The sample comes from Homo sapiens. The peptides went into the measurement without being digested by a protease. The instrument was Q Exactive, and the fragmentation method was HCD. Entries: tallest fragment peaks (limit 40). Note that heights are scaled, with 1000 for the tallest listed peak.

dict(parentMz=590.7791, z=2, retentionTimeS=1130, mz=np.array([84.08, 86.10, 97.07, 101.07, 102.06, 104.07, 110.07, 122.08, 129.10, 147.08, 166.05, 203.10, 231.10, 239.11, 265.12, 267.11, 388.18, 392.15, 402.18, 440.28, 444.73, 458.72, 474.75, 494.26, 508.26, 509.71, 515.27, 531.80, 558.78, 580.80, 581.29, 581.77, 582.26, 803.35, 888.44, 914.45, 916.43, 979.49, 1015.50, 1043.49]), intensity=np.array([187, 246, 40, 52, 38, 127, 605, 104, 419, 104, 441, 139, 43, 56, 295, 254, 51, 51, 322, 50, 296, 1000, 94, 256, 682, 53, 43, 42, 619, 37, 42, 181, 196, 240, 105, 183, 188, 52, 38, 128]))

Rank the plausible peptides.
HENREHLVM(ox)
Chance of being right: 99%

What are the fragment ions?
166.05: y(1) | 265.12: y(2) | 515.27: y(4) | 914.45: y(7) | 1043.49: y(8) | 267.11: b(2) | 803.35: b(6) | 402.18: b(6)++ | 916.43: b(7) | 458.72: b(7)++ | 1015.50: b(8) | 508.26: b(8)++ | 979.49: y(8)-CH4SO | 239.11: a(2) | 888.44: a(7) | 558.78: prec-CH4SO++ | 581.77: prec-H2O++ | 582.26: prec-NH3++ | 86.10: L/I immonium | 102.06: E immonium | 110.07: H immonium

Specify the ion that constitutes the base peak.
m/z 458.72 is identified as b(7)++, representing the first 7 residues (HENREHL), charge 2+.

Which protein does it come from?
Dual specificity protein kinase CLK3 (CLK3, P49761), residues 377 to 385.

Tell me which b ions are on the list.
b2, b6, b7 and b8.